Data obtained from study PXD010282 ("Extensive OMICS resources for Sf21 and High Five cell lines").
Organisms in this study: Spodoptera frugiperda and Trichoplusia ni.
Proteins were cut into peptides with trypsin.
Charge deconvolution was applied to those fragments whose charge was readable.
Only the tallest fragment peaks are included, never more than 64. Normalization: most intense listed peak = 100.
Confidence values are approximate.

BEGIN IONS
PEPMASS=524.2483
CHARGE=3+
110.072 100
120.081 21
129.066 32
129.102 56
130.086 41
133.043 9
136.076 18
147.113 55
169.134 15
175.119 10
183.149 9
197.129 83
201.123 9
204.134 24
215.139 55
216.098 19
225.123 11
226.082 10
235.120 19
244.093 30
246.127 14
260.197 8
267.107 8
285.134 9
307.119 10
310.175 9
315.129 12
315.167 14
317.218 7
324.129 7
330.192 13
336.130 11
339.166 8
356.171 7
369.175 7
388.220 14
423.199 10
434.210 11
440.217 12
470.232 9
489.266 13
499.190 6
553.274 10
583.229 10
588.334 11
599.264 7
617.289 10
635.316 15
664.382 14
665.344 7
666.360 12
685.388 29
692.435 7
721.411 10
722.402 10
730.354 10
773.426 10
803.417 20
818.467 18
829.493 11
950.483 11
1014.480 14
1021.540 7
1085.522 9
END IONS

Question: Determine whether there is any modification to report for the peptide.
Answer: Yes (oxidation on M9).

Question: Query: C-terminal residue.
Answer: It is lysine (K).

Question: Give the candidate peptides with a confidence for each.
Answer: EINEAFHLM(ox)HEGK [very strong, 99%]

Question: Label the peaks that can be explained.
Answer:
147.113,y1 +K
204.134,y2 +G
470.232,y4 +HE
730.354,y6 +LM(ox)
434.210,y7 2+ +H
1014.480,y8 +F
1085.522,y9 +A
129.102,y1-H2O
130.086,y1-NH3
315.167,y3-H2O
553.274,y5-CH4SO
599.264,y5-H2O
666.360,y6-CH4SO
803.417,y7-CH4SO
950.483,y8-CH4SO
225.123,b2-H2O
339.166,b3-H2O
215.139,a2
315.129,int NEA
324.129,int HEG
356.171,int AFH
110.072,H immonium
120.081,F immonium

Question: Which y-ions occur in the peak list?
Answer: y1, y2, y4, y6, y7, y8 and y9.

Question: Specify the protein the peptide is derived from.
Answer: S-(hydroxymethyl)glutathione dehydrogenase (LOC118272357, A0A9R0D8T3, Spodoptera frugiperda), residues 356 to 368 (shared; other genes: 1).

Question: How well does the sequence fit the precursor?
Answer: Expected m/z 524.2488; deviation -1.0 ppm.